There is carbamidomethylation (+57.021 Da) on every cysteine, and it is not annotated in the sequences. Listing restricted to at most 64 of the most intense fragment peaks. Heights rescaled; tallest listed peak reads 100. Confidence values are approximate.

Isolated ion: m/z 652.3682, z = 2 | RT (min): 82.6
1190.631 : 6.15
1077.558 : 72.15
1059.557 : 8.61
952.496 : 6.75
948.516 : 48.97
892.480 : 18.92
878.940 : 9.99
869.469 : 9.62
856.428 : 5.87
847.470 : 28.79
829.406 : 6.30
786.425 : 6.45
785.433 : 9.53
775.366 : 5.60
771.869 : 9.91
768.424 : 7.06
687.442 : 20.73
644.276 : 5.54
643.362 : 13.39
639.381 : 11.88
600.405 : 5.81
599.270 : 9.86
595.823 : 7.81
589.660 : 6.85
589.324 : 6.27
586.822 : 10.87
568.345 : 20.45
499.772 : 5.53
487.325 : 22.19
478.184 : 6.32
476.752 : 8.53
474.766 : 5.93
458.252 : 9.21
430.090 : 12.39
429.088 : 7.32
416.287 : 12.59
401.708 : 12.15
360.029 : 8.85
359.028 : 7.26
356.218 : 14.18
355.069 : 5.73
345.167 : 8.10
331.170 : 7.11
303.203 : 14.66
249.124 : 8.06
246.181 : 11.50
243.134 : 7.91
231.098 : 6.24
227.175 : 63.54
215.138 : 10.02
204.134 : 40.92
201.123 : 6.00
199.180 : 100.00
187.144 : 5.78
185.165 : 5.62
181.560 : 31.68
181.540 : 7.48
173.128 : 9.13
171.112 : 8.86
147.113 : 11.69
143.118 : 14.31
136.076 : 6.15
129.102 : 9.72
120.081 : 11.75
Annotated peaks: 147.113 y1 +K; 204.134 y2 +G; 303.203 y3 +V; 416.287 y4 +L; 487.325 y5 +A; 600.405 y6 +I; 687.442 y7 +S; 847.470 y8 +C; 948.516 y9 +T; 474.766 y9^2; 1077.558 y10 +E; 1190.631 y11 +L; 595.823 y11^2; 227.175 b2 +LL; 356.218 b3 +E; 129.102 y1-18; 1059.557 y10-18; 586.822 y11-18^2; 199.180 a2; 643.362 p-18^2; 173.128 internal SI-28; 201.123 internal SI; 215.138 internal LE-28; 231.098 internal ET; 243.134 internal LE
Ranked matches:
1. LLETCSIALVGK	very high
Modifications: only the fixed ones
Chemical formula: C57H102N14O18S
Error: +0.1 ppm
Matched intensity: 60%
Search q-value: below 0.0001
Taxon: Mus musculus
Neutral mass: 1302.722 Da

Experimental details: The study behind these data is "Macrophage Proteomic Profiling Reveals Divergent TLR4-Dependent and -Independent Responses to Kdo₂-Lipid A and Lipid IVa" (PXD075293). Organism(s): Mus musculus. Experimental condition: strain: immortalized bone-marrow-derived macrophages (iBMDM); material: cells; genotype: wild type; treatment: Pam3CSK4 priming then transfected Kdo2-lipid A (double stimulation); time: 6 h priming then 24 h transfection. Cleavage enzyme: trypsin. Which instrument and fragmentation? LTQ Orbitrap Elite and HCD.